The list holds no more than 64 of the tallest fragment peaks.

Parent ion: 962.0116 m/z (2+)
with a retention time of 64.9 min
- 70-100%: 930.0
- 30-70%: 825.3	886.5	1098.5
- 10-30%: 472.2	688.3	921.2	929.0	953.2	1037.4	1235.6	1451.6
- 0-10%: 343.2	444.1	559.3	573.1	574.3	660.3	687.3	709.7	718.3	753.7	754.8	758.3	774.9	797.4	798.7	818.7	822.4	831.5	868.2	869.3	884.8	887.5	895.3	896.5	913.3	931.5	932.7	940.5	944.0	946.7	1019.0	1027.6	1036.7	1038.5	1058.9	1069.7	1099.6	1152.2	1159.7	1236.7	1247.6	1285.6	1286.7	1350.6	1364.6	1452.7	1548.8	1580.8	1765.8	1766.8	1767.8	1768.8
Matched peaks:
* 687.3 = y6
* 758.3 = y7
* 886.5 = y8
* 1098.5 = y10
* 1235.6 = y11
* 1451.6 = y13
* 1580.8 = y14
* 343.2 = b1
* 472.2 = b2
* 688.3 = b4
* 825.3 = b5
* 1037.4 = b7
* 1548.8 = b12
* 660.3 = a4
* 797.4 = a5
* 1364.6 = y12 or b10
* 953.2 = prec-H2O²⁺
* 887.5 = y8 isotope
* 1038.5 = b7 isotope
* 1099.6 = y10 isotope
* 1236.7 = y11 isotope
* 1452.7 = y13 isotope
Best candidate: (tmt)-LESEHPDQAQAILSR - confident, 99%
Modified residues: a TMT 6/10/11-plex tag on the N-terminus
Chemical formula: C79[13C]4H136N23[15N]O28
Intensity explained: 46%
Cleavages seen: 8 of 14
Taxon: Homo sapiens
Order not shown by the fragments: S3-E4, P6-D7, Q10-I12, L13-R15

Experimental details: This one is from Homo sapiens. The study engineers an Fc-based transport vehicle binding CD98hc (SLC3A2) to carry antibodies across the blood-brain barrier, and characterises its kinetics and biodistribution in knock-in mice and cynomolgus monkeys. These runs are TMT-multiplexed proteomics of isolated brain vessels (capillaries), likely used to profile membrane transporter targets such as CD98hc at the blood-brain barrier. The runs are two TMT sets, each split into 8 high-pH fractions. Enzyme used for proteolysis: trypsin. Precursors were fragmented using CID; instrument: Orbitrap Fusion. Fragment tolerance: 0.5 m/z.